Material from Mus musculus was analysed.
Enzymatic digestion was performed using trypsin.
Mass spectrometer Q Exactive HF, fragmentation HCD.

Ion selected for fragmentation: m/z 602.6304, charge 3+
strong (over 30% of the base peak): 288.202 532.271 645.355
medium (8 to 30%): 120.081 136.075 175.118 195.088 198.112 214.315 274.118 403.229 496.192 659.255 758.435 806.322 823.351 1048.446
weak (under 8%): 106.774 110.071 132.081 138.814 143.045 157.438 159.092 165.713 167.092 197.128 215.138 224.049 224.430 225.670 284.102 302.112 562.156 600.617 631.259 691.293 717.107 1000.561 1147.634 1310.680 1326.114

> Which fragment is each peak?
ion	m/z
y1 +R	175.118
y2 +L	288.202
y3 +D	403.229
y4 +E	532.271
y5 +I	645.355
y6 +I	758.435
y7 +K(glut)	1000.561
y8 +F	1147.634
b2 +DW	302.112
b4 +GH	496.192
b5 +Y	659.255
b6 +F	806.322
b7 +K(glut)	1048.446
b2-18	284.102
a2	274.118
a5	631.259
internal GH-28	167.092
internal GH	195.088
immonium H	110.071
immonium F	120.081
immonium Y	136.075
immonium W	159.092

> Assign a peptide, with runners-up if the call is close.
DWGHYFK(glut)IIEDLR (confidence 0.90)

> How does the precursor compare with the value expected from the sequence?
From the calculated m/z, 602.6334, an error of -5.0 ppm follows.